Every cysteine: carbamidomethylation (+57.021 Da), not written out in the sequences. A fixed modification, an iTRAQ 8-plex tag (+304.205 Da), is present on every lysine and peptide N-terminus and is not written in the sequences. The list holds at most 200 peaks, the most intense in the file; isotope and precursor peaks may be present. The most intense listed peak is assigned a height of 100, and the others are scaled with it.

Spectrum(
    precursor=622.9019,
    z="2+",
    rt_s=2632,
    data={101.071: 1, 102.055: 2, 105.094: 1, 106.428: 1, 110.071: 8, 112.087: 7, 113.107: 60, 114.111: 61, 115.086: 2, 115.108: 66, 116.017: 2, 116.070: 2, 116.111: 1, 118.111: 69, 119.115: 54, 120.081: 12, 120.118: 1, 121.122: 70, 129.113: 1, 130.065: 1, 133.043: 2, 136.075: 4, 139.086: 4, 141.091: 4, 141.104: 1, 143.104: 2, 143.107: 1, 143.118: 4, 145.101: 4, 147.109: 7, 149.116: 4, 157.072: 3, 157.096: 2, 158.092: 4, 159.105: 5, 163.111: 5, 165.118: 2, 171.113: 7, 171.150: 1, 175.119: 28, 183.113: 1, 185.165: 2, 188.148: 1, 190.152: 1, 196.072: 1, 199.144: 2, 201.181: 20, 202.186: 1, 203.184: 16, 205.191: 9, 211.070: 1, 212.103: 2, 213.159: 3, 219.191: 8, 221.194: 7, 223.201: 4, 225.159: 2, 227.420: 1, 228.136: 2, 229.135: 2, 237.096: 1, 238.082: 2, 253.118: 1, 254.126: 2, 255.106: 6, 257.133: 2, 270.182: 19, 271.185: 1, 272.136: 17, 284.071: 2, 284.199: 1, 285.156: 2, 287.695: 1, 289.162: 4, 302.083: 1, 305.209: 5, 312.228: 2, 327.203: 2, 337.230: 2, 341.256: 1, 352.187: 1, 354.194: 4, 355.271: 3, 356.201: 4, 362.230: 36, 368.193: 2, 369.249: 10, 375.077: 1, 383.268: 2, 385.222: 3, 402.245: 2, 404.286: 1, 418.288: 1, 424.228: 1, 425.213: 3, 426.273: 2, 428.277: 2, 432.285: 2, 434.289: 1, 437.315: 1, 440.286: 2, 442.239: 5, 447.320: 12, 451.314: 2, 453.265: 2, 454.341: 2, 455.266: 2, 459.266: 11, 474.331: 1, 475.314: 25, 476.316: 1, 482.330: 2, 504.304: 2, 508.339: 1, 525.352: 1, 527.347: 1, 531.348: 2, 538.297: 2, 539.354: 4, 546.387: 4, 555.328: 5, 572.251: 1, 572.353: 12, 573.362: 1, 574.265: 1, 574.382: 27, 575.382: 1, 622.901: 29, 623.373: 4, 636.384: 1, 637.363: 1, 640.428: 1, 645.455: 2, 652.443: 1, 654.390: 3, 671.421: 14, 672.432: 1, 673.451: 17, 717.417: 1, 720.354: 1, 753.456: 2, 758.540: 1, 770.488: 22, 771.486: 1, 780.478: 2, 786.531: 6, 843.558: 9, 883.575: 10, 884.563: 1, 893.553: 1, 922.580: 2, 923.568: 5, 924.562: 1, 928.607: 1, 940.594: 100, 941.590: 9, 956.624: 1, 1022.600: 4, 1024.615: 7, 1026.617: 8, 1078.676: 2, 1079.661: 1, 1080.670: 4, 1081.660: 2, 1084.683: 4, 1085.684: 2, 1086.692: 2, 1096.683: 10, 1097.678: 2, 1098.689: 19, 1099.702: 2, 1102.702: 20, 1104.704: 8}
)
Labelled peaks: 175.119 -> y1; 289.162 -> y2; 402.245 -> y3; 459.266 -> y4; 572.353 -> y5; 671.421 -> y6; 770.488 -> y7; 883.575 -> y8; 362.230 -> b1; 475.314 -> b2; 574.382 -> b3; 673.451 -> b4; 786.531 -> b5; 843.558 -> b6; 956.624 -> b7; 158.092 -> y1-NH3; 272.136 -> y2-NH3; 385.222 -> y3-NH3; 442.239 -> y4-NH3; 555.328 -> y5-NH3; 654.390 -> y6-NH3; 753.456 -> y7-NH3; 447.320 -> a2; 546.387 -> a3; 645.455 -> a4; 758.540 -> a5; 622.901 -> prec++; 270.182 -> int VLG; 284.199 -> int LGI; 285.156 -> int GIN; 312.228 -> int IVV; 369.249 -> int VVLG; 383.268 -> int VLGI; 112.087 -> R-NH3 immonium; 129.113 -> R immonium; 305.209 -> cleaved tag; 113.107 -> tag reporter; 114.111 -> tag reporter; 115.108 -> tag reporter; 116.111 -> tag reporter; 118.111 -> tag reporter; 119.115 -> tag reporter; 120.118 -> tag reporter; 121.122 -> tag reporter; 271.185 -> int VLG isotope; 476.316 -> b2 isotope; 573.362 -> y5 isotope; 575.382 -> b3 isotope; 771.486 -> y7 isotope
Proposed sequence: GIVVLGINR
P(correct): 99%
Alternatives: -
Molecular formula: C49[13C]7H101N16[15N]O14 | Backbone bonds with an ion: 8 of 8 | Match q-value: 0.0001 | Precursor neutral mass: 1243.789 Da

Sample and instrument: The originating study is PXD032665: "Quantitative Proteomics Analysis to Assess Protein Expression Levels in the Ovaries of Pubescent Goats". The biological source of the sample is Capra hircus. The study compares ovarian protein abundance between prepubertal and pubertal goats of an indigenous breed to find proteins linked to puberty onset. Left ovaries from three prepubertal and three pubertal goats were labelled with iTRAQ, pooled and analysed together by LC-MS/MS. Sample details: strain: Anhui white goat; material: ovary; itraq mix: prepubertal and pubertal ovaries. Enzyme: trypsin. Mass spectrometer used: Q Exactive HF.